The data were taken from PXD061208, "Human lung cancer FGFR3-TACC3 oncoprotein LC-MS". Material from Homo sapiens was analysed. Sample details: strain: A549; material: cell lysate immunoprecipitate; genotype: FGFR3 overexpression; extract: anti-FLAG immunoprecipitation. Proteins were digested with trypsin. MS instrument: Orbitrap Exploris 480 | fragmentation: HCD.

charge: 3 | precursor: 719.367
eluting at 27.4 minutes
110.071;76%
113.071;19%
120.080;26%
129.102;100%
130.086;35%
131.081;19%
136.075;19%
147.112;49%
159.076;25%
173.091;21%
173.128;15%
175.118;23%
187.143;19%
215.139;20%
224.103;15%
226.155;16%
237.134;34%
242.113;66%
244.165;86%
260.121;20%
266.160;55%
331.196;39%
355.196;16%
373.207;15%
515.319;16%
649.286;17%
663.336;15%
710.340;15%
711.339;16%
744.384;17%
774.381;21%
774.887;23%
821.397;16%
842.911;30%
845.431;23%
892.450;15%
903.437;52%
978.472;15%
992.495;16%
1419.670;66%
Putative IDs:
  ASTLVHKPQSDFTNDALSPK	0.99
Intensity explained: 81%
Bond coverage: 13 of 19
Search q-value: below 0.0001
Precursor neutral mass: 2155.079 Da
Order not shown by the fragments: A1-S2, P8-D11, N14-D15, A16-L17
Matched peaks: 110.071 immonium H, 120.080 immonium F, 129.102 y1-H2O, 130.086 y1-NH3, 131.081 a2, 147.112 y1, 159.076 b2, 187.143 internal-TL-CO, 215.139 internal-TL, 226.155 y2-H2O, 237.134 internal-VH, 242.113 b3-H2O, 244.165 y2, 260.121 b3, 266.160 internal-HK, 331.196 y3, 355.196 b4-H2O, 373.207 b4, 515.319 y5, 710.340 y13^2, 744.384 y7, 774.381 y14^2, 774.887 y14^2 M+1, 821.397 b15^2, 842.911 y15^2, 845.431 y8, 892.450 y16^2, 992.495 y9, 1419.670 y13